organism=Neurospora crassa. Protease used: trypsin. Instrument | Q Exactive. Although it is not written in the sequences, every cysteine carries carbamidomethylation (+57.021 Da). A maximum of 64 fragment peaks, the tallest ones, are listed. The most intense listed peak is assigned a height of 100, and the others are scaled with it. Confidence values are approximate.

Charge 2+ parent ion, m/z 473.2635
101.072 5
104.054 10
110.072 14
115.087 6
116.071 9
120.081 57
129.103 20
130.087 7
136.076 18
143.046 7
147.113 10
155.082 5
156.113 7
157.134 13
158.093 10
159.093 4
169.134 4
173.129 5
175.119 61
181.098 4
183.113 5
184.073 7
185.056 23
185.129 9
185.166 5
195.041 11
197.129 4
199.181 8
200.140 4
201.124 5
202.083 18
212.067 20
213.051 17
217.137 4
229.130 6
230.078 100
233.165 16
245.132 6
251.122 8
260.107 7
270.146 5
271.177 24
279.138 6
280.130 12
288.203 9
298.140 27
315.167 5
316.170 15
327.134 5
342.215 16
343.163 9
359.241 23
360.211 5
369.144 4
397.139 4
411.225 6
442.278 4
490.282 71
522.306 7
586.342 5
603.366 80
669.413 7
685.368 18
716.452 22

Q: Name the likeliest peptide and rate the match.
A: DNILMAIR (very strong)

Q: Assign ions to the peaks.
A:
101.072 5 n/a
104.054 10 immonium M
110.072 14 n/a
115.087 6 n/a
116.071 9 n/a
120.081 57 n/a
129.103 20 n/a
130.087 7 n/a
136.076 18 n/a
143.046 7 n/a
147.113 10 n/a
155.082 5 n/a
156.113 7 n/a
157.134 13 internal-AI-CO
158.093 10 y1-NH3
159.093 4 n/a
169.134 4 n/a
173.129 5 n/a
175.119 61 y1
181.098 4 n/a
183.113 5 n/a
184.073 7 n/a
185.056 23 n/a
185.129 9 internal-AI
185.166 5 n/a
195.041 11 n/a
197.129 4 n/a
199.181 8 n/a
200.140 4 n/a
201.124 5 n/a
202.083 18 a2
212.067 20 b2-H2O
213.051 17 b2-NH3
217.137 4 internal-LM-CO
229.130 6 n/a
230.078 100 b2
233.165 16 n/a
245.132 6 internal-LM
251.122 8 n/a
260.107 7 n/a
270.146 5 n/a
271.177 24 y2-NH3
279.138 6 n/a
280.130 12 n/a
288.203 9 y2
298.140 27 n/a
315.167 5 a3
316.170 15 internal-LMA
327.134 5 n/a
342.215 16 y3-NH3
343.163 9 b3
359.241 23 y3
360.211 5 n/a
369.144 4 n/a
397.139 4 n/a
411.225 6 n/a
442.278 4 n/a
490.282 71 y4
522.306 7 n/a
586.342 5 y5-NH3
603.366 80 y5
669.413 7 n/a
685.368 18 n/a
716.452 22 y6

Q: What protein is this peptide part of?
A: DNA replication licensing factor MCM6 (NCU05194, Q7S9D8), residues 929 to 936.

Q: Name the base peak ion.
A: Ion b2 is the peak at m/z 230.078: the first 2 residues (DN), charge 1+.

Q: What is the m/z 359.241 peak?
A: Identity of m/z 359.241: y3 - the last 3 residues (AIR), charge 1+.